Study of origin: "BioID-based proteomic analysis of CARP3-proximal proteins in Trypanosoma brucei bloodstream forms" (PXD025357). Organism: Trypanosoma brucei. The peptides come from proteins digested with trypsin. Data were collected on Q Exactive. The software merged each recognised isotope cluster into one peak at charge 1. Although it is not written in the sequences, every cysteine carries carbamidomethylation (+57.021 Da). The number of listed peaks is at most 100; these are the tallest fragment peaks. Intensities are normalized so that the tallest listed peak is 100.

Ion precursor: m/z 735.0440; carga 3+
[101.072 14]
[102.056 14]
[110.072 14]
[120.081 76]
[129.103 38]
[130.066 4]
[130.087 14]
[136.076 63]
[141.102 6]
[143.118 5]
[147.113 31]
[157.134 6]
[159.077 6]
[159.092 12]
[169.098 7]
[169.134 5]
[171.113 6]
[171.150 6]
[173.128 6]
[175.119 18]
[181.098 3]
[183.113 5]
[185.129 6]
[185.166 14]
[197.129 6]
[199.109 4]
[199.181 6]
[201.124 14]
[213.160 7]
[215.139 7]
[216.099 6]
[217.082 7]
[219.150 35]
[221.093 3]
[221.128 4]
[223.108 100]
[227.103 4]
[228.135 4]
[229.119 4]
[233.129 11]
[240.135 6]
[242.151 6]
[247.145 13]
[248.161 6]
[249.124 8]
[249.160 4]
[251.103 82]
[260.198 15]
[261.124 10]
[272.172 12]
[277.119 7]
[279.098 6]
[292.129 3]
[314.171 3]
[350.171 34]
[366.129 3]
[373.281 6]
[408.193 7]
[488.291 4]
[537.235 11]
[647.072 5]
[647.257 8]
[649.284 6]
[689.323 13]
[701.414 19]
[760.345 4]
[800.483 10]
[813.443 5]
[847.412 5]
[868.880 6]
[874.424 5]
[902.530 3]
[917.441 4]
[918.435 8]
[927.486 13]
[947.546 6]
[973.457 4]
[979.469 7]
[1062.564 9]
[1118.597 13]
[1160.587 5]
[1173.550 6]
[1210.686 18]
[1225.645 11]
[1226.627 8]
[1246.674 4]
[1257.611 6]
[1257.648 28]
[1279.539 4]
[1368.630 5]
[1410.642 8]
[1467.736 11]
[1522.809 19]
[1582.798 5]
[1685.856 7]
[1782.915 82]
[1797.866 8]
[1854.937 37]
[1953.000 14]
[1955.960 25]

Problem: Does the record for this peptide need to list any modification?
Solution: Negative.

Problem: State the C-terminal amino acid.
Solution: It is lysine (K).

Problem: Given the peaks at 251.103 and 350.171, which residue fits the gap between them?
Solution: A residue mass of 99.068, that of valine (V), matches the observed gap of 99.068.

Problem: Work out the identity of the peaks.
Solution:
147.113: y1 +K
260.198: y2 +L
373.281: y3 +I
902.530: y8
1118.597: y10 +SE
1246.674: y11 +K
1522.809: y13 +FE
1685.856: y14 +Y
1782.915: y15 +P
927.486: y16(2+) +A
1953.000: y17 +V
251.103: b2 +SY
350.171: b3 +V
129.103: y1-H2O
130.087: y1-NH3
223.108: a2
141.102: AP-CO internal
143.118: VA-CO internal
157.134: AL-CO internal
169.098: AP internal
171.113: VA internal
185.129: AL internal
217.082: SE internal
233.129: PY-CO internal
249.124: FE-CO internal
261.124: PY internal
277.119: FE internal
408.193: PYF internal
537.235: PYFE internal
102.056: Imm-E
120.081: Imm-F
136.076: Imm-Y

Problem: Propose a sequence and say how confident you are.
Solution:
* SYVAPYFEKSEDETALILK (confidence 99%)

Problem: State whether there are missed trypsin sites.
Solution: Missed sites: 1, after K9.

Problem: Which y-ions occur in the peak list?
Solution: y1, y2, y3, y8, y10, y11, y13, y14, y15, y16 and y17.